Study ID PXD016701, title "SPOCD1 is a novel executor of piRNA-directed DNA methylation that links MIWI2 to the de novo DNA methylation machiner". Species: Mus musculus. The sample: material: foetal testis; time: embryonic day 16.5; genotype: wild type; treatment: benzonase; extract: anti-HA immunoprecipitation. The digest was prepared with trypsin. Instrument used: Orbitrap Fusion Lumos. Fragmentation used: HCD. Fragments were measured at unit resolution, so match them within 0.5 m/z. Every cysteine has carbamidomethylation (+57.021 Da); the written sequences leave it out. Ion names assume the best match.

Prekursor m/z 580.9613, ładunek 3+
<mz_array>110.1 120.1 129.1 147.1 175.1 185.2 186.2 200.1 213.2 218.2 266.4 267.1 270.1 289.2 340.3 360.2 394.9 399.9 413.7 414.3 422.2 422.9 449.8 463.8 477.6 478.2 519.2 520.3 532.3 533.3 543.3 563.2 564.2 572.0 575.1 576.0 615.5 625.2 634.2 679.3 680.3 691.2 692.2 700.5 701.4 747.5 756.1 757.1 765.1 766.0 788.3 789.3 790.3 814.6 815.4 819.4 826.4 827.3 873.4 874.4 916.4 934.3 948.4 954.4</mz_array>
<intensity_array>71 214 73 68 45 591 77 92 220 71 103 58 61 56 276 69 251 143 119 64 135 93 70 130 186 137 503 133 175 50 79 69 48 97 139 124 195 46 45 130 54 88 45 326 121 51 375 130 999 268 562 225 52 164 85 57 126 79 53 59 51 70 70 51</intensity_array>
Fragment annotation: {"147.1": "y1+", "218.2": "y2+", "289.2": "y3+", "360.2": "y4+", "948.4": "y9+", "572.0": "y11++", "615.5": "y12++", "700.5": "y14++", "765.1": "y15++", "814.6": "y16++", "213.2": "b2+", "129.1": "y1-H2O+", "756.1": "y15-H2O++", "185.2": "a2+", "200.1": "y2-H2O+ or b4++", "691.2": "b13++ or y14-H2O++", "575.1": "precursor-H2O+++", "110.1": "imm H"}
Candidates, best first:
* LVEGLSGHNCSQVAAAK: confident, 99%
PTMs: only the fixed ones | Monoisotopic mass: 1739.8625 Da | Error: -0.2 ppm | Share of listed intensity explained: 40% | From protein: Inhibitor of Bruton tyrosine kinase (Ibtk, Q6ZPR6) | Location: 222-238 | Observed mass: 1739.862 Da | Residues the ladder does not order: G4-L5, G7-H8, N9-V13